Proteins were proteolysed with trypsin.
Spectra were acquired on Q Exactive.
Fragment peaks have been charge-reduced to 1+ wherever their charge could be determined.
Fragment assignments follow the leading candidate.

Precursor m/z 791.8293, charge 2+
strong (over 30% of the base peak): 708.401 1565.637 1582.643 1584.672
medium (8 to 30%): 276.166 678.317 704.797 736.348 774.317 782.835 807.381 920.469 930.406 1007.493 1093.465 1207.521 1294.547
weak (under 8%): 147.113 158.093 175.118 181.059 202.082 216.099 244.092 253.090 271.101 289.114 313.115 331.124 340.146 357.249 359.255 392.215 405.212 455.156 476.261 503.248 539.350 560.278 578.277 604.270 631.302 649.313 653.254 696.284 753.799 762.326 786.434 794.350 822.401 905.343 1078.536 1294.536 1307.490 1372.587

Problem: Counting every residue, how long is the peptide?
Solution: A total of 13 residues.

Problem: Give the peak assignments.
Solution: 158.093: y1-NH3 | 175.118: y1 | 271.101: b3-H2O | 276.166: y2 | 289.114: b3 | 405.212: y3 | 604.270: y9(2+) | 653.254: b6 | 678.317: y5 | 696.284: y11-NH3(2+) | 704.797: y11(2+) | 782.835: parent-H2O(2+) | 905.343: b8 | 930.406: y7 | 1093.465: y8 | 1207.521: y9 | 1294.547: y10 | 1307.490: b11 | 1582.643: parent

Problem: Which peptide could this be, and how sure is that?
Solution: SSNSNYHDSWETR
Probability correct: 99%